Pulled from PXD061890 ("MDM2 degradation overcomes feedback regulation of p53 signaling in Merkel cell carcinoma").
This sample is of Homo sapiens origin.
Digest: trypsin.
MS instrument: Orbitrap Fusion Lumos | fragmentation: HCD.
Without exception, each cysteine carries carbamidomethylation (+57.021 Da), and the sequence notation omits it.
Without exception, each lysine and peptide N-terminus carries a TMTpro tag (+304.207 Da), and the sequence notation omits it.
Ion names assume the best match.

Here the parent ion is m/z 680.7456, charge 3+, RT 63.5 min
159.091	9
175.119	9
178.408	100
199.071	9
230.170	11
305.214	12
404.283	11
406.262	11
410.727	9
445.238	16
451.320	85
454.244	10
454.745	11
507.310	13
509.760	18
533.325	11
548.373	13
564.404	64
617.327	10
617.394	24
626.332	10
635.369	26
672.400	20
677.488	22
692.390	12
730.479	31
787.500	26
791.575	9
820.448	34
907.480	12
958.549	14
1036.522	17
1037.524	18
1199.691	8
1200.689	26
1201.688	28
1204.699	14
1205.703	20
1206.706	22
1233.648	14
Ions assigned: y1 at 451.32 | y2 at 564.40 | y3 at 677.49 | b1 at 406.26 | b2 at 507.31 | b3 at 635.37 | b4 at 692.39 | b5 at 820.45 | b6 at 907.48 | b7 at 1036.52 | intact tag at 305.21 | b7 13C at 1037.52
Peptide call: TTQGQSELTLLLK
Confidence: 99%
Modified residues: only the fixed ones | Elemental formula: C78[13C]14H160N18[15N]4O28 | Error: +1.3 ppm | Stretches of unproven order: L8-L10